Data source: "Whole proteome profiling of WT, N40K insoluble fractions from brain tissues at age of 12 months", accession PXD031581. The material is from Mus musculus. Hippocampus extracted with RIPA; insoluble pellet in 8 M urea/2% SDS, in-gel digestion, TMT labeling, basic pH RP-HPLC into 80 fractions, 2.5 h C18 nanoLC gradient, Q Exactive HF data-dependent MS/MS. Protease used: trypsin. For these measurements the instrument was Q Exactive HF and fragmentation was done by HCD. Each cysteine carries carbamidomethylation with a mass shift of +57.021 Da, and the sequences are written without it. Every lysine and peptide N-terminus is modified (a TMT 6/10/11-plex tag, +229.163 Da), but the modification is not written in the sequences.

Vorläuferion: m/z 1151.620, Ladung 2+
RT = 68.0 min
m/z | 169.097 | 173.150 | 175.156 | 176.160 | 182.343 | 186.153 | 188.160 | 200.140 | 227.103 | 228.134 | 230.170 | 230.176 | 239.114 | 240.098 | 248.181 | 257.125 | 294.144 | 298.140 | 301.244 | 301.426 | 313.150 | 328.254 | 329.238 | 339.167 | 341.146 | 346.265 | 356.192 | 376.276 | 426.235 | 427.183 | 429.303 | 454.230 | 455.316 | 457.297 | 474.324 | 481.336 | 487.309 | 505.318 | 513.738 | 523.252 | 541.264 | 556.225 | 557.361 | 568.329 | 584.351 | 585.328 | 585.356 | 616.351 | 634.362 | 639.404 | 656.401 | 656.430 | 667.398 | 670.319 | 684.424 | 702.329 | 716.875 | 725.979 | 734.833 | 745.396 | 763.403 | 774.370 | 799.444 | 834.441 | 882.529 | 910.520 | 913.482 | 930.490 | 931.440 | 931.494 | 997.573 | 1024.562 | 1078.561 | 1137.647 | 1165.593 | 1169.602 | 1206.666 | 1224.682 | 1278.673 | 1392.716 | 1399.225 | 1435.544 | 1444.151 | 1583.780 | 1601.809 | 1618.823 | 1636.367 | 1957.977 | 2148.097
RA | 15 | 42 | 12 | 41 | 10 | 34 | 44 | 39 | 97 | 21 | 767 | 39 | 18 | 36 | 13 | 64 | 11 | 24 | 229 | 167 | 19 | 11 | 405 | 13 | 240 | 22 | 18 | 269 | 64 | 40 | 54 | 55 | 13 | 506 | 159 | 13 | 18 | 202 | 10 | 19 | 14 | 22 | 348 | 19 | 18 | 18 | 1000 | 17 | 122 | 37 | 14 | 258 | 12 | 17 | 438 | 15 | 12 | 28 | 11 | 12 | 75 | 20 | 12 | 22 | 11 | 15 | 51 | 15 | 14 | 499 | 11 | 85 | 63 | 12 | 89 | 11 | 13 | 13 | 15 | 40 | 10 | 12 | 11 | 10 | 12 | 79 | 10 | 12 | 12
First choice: VQQVPENISFPAEEEK - 0.99
Modifications: only the fixed ones
Formula: C97[13C]8H166N22[15N]2O33
Monoisotopic mass: 2301.2258 Da
Intensity explained: 85%
Bonds covered: 14 of 15
From protein: Isoleucine--tRNA ligase, cytoplasmic (Iars1, Q8BU30)
Residues: 2-17
Protein's organism: Mus musculus
Observed mass: 2301.225 Da
Order not fixed by the main ion series: P5-E6
Assigned peaks:
  169.097 internal PA
  200.140 internal QV-CO
  227.103 internal PE
  228.134 internal QV
  230.170 whole tag
  257.125 internal QQ
  298.140 internal PAE
  301.244 a1
  329.238 b1
  341.146 internal PEN
  356.192 internal QQV
  376.276 y1
  427.183 internal PAEE
  429.303 a2
  454.230 internal QVPE
  457.297 b2
  487.309 y2-H2O
  505.318 y2
  541.264 internal PENIS
  556.225 internal PAEEE
  557.361 a3
  568.329 b3-NH3
  585.356 b3
  616.351 y3-H2O
  634.362 y3
  656.430 a4
  667.398 b4-NH3
  684.424 b4
  745.396 y4-H2O
  763.403 y4
  834.441 y5
  882.529 a6
  910.520 b6
  913.482 y6-H2O
  931.494 y6
  1024.562 b7
  1078.561 y7
  1137.647 b8
  1165.593 y8
  1206.666 b9-H2O
  1224.682 b9
  1278.673 y9
  1392.716 y10
  1618.823 y12